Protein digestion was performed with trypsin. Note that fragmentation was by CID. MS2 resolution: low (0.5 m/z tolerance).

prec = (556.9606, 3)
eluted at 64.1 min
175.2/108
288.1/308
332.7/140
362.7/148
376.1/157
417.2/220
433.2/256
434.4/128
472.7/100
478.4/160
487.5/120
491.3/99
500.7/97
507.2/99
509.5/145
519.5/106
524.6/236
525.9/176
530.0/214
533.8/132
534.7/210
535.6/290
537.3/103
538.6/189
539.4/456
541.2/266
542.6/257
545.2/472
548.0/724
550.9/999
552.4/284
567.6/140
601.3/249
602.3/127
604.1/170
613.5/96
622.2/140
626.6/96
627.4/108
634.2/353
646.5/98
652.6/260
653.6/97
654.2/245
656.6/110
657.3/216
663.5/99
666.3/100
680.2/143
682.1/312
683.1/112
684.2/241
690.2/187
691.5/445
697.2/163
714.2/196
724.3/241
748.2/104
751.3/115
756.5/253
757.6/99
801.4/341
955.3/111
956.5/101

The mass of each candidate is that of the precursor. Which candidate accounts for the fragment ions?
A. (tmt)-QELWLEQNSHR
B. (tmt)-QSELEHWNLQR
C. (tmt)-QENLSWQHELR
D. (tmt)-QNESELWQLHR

Chosen: C ((tmt)-QENLSWQHELR). How many b and y ions does each candidate match? 5 for A, 8 for B, 16 for C and 7 for D.

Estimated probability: 99%
Peak identities: y1+ (175.2), y2+ (288.1), y3+ (417.2), y7++ (478.4), y8++ (534.7), y4-NH3+ (537.3), precursor-H2O+++ (550.9), b3+ (601.3), b3+ M+1 (602.3), b9++ (691.5), b5+ (801.4), y7+ (955.3)